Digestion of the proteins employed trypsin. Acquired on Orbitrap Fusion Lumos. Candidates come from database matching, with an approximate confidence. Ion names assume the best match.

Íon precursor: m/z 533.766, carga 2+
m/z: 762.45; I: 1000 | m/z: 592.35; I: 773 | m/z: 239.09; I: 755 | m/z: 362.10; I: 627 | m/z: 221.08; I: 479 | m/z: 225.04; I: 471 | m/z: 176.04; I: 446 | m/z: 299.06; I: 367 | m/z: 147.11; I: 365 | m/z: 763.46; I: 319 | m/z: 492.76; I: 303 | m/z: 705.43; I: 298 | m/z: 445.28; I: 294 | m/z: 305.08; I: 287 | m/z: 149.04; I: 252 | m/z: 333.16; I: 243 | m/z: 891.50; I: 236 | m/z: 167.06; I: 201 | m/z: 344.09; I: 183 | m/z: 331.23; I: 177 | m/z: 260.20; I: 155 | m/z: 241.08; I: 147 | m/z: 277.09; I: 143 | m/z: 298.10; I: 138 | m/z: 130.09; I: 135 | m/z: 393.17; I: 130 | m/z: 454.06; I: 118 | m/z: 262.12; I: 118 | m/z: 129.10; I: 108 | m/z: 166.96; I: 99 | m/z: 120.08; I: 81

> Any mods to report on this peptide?
Yes, the peptide is modified: formylation on the N-terminus and oxidation on M1.

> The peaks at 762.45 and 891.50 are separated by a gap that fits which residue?
The distance between the peaks is 129.05, which fits the residue mass of glutamate (E), 129.04.

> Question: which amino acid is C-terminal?
K, lysine.

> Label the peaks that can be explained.
- y1+, 147.11
- y2+, 260.20
- y3+, 331.23
- y4+, 445.28
- y5+, 592.35
- y6+, 705.43
- y7+, 762.45
- y8+, 891.50
- b1+, 176.04
- b2+, 305.08
- b3+, 362.10
- y1-H2O+, 129.10
- y1-NH3+, 130.09
- b2-CH4SO+, 241.08
- b3-CH4SO+, 298.10
- b3-H2O+, 344.09
- a2+, 277.09
- internal FN, 262.12
- internal FNA, 333.16
- imm(F), 120.08

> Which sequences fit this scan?
(+27.99)-M(+15.99)EGLFNAIK, 0.90

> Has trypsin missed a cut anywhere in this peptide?
Missed cleavages: none.

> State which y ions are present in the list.
y1, y2, y3, y4, y5, y6, y7 and y8.

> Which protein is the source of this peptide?
Beta-class phenol-soluble modulin (G0004_10060, A0A6B3IMI7), residues 1 to 9; the same sequence is also encoded elsewhere (other genes: 2).